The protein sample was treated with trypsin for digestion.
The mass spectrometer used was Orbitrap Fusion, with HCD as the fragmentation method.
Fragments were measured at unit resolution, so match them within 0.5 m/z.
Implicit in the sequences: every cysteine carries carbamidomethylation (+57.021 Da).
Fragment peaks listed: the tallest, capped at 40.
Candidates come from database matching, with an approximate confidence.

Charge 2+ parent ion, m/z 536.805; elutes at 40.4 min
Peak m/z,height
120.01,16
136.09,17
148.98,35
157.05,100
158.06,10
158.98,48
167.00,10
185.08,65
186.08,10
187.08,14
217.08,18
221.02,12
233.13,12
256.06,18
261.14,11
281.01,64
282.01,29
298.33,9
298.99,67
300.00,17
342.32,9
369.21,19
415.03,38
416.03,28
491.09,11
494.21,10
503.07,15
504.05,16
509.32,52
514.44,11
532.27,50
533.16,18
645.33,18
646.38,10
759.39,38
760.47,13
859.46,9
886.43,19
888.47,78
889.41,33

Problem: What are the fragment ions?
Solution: 136.09 [Imm-Y], 157.05 [a2], 167.00 [b2-H2O or y1-H2O], 185.08 [y1 or b2], 256.06 [y2], 369.21 [y3], 532.27 [y4], 533.16 [y4 isotope], 645.33 [y5], 646.38 [y5 isotope], 759.39 [y6], 760.47 [y6 isotope], 888.47 [y7], 889.41 [y7 isotope]

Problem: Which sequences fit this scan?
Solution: AIENIYIAR[Label:13C(6)15N(4)]
Match probability: 99%